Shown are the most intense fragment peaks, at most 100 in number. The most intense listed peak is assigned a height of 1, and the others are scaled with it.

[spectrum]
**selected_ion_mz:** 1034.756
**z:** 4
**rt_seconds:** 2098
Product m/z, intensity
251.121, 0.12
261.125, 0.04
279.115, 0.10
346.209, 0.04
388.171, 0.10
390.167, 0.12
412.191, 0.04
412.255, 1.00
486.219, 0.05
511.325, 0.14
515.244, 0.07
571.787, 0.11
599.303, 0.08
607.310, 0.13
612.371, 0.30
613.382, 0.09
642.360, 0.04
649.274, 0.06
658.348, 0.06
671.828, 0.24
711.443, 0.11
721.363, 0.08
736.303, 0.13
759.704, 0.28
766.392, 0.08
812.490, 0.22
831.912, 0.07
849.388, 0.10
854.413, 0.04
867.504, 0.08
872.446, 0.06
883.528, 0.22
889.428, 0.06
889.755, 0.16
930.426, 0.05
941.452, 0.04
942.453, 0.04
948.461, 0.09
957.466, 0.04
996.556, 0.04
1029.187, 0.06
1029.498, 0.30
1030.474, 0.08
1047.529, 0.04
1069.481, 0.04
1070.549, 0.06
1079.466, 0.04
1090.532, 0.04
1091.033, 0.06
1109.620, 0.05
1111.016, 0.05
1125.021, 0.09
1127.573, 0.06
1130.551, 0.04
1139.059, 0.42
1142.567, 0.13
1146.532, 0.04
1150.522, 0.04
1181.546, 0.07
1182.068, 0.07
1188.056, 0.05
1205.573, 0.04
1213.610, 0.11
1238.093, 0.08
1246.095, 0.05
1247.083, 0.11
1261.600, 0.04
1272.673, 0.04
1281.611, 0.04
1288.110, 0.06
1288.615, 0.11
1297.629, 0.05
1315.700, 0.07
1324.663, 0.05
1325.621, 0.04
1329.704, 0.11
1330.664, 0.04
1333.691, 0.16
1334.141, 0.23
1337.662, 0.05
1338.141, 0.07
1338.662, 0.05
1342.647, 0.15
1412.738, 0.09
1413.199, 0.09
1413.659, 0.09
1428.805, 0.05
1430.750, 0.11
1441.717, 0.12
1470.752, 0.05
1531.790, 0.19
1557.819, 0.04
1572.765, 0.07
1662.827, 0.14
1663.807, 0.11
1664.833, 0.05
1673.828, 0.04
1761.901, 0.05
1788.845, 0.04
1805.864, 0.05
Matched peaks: 346.209 [y4] | 1205.573 [y12] | 1342.647 [y13 +H] | 671.828 [y13(2+)] | 941.452 [y18(2+)] | 1090.532 [y21(2+) +PNS] | 1139.059 [y22(2+) +P] | 759.704 [y22(3+)] | 889.428 [y25(3+) +PYE] | 1663.807 [y31(2+)] | 486.219 [b5] | 599.303 [b6 +I] | 957.466 [b9 +PNF] | 1070.549 [b10 +I] | 1127.573 [b11 +G] | 1470.752 [b14 +ITE] | 1325.621 [y13-NH3] | 1130.551 [y22-NH3(2+)] | 1324.663 [b13-NH3] | 889.755 [y25(3+)+i] | 1091.033 [y21(2+)+i]
Putative peptide: ALN[Deamidated]GEIPNFIGITEPYEPPNSPEVTIHSNVESVEDGAAK [fairly high, 85%]
Mods: deamidation on N3; Elemental formula: C182H279N45O65; Intensity explained: 21%; Cleavages seen: 13 of 38; Protein match: Adenylyl-sulfate kinase (MXAN_4064, Q1D531); Position in protein: 127-165; Species: Myxococcus xanthus; Observed mass: 4134.995 Da

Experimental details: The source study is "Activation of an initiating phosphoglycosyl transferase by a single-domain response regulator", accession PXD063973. organism=Myxococcus xanthus DK 1622. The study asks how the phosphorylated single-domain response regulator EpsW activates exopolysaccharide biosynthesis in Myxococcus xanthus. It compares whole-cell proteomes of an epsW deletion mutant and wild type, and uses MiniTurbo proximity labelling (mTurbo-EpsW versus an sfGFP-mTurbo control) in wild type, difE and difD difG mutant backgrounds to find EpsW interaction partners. The sample: strain: DK1622 background; material: cells. Digestion enzyme: trypsin. Instrument and fragmentation method: Orbitrap Exploris 480, HCD.